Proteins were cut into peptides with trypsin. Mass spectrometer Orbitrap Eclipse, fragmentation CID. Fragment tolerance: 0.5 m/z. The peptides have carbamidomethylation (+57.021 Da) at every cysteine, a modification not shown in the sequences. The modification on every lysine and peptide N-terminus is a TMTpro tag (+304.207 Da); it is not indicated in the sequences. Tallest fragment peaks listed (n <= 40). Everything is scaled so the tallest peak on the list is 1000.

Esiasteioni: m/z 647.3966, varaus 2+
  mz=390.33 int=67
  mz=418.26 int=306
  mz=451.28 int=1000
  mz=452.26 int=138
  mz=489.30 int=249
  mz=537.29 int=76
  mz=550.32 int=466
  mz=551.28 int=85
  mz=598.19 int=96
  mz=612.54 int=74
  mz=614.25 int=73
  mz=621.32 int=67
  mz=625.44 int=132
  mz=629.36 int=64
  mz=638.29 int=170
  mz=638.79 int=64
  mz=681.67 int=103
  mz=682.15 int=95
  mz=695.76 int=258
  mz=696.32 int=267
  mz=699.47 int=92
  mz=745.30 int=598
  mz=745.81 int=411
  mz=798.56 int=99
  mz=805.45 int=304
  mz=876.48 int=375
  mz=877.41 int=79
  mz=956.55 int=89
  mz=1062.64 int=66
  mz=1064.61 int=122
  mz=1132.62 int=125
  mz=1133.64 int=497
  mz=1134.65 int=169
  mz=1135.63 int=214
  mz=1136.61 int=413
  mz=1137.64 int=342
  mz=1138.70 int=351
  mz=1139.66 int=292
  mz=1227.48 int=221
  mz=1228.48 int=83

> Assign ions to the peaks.
805.45	y7
876.48	y8 +A
418.26	b1 +L
489.30	b2 +A
699.47	b4 +PL
798.56	b5 +V
956.55	b7 +GT
390.33	a1
638.29	prec-18(2+)
877.41	y8+i

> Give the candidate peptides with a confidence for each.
{"LAPLVGTYR": "99%"}

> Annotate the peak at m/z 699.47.
The peak at m/z 699.47 comes from b4, that is, the first 4 residues (LAPL), charge 1+.

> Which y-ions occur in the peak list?
y7 and y8.

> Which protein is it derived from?
Putative phosphoglycerate mutase family protein (KY5_6590c, A0A291QJ76), residues 39 to 47.

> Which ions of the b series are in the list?
b1, b2, b4, b5 and b7.